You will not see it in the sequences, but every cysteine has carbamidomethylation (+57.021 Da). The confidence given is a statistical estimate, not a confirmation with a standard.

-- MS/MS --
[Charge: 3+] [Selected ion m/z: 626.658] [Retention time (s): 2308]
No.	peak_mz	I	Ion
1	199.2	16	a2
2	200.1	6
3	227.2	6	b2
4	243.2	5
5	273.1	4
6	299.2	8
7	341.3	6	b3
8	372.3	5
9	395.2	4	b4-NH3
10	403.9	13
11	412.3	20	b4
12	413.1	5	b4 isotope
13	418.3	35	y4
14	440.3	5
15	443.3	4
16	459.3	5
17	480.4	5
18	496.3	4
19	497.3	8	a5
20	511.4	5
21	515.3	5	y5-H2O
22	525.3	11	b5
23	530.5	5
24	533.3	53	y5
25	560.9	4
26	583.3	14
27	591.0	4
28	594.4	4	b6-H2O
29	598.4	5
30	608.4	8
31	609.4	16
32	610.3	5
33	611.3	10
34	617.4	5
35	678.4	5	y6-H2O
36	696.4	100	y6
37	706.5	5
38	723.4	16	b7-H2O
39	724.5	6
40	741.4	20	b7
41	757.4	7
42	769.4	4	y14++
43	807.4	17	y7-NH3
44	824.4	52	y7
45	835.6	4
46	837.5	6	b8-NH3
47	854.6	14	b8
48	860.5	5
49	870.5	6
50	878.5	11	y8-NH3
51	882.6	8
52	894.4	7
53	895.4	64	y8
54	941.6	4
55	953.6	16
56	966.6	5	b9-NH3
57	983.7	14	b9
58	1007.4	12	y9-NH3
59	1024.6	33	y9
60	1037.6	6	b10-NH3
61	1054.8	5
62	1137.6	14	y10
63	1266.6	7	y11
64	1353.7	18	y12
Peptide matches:
#1 LINALSELEAQYDGSVR (99%)
Molecular formula: C81H132N22O29; Monoisotopic mass: 1876.9531 Da; Matched intensity: 73%; Bond coverage: 12 of 16; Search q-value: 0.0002

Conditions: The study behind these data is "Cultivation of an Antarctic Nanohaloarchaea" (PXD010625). Sample details: run type: fraction series; organism: Candidatus Nanohaloarchaeum antarcticus with Halorubrum lacusprofundi (enrichment co-culture); material: cells (whole cell protein extract); extract: SDS-PAGE gel slice, in-gel trypsin digest; fraction: gel slice 95-175 kDa. Cleaved with trypsin. Instrument: Orbitrap Fusion Lumos. Low-resolution MS/MS; allow 0.5 m/z on fragment masses.